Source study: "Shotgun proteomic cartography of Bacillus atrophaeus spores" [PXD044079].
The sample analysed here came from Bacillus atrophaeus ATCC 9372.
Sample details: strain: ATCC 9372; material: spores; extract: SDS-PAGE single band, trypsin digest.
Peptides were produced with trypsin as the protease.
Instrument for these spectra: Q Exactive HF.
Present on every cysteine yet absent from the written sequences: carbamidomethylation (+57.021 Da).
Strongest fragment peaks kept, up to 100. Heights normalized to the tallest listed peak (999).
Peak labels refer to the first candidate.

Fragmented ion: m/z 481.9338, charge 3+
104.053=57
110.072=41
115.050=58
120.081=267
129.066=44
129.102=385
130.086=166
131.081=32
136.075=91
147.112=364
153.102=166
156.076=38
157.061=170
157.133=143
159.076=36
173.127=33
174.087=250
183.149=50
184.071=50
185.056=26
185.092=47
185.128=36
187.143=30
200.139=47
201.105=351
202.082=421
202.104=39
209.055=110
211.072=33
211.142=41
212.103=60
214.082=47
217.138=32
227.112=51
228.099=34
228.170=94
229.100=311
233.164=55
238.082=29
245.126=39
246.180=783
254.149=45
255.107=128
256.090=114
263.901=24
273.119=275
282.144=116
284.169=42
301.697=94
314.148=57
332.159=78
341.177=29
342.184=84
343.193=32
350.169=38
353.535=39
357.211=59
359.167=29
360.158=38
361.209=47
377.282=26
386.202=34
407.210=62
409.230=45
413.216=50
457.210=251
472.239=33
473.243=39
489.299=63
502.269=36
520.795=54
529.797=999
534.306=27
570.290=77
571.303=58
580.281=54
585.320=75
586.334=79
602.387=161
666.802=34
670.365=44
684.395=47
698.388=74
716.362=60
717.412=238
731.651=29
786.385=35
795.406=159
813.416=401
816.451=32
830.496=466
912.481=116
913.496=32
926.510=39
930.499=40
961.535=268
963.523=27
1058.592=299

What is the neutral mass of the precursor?
With 1.00728 as the proton mass, (m/z − 1.00728) × 3 = 1442.780 Da.

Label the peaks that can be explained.
y1 +K 147.112
y2 +V 246.180
y3 +D 361.209
y4 +K 489.299
y5 +L 602.387
y5²⁺ 301.697
y6 +D 717.412
y7 +L 830.496
y8 +M 961.535
y9 +P 1058.592
y9²⁺ 529.797
y10²⁺ +I 586.334
b2 +NS 202.082
b3 +A 273.119
b4 +I 386.202
y1-H2O 129.102
y1-NH3 130.086
y2-H2O 228.170
y3-H2O 343.193
y9-H2O²⁺ 520.795
b2-H2O 184.071
b2-NH3 185.056
b3-H2O 255.107
b3-NH3 256.090
a2 174.087
a3 245.126
internal SA-CO 131.081
internal AI-CO 157.133
internal SA 159.076
internal IP-CO 183.149
internal AI 185.128
internal PM-CO 201.105
internal IP 211.142
internal PM 229.100
internal IPM 342.184
internal DLK 357.211
internal MLD 360.158
internal PMLD 457.210
internal DLKD 472.239
internal MLDL 473.243
internal PMLDL 570.290
internal PMLDLK 698.388
immonium M 104.053

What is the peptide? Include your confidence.
NSAIPMLDLKDVK, confident, 99%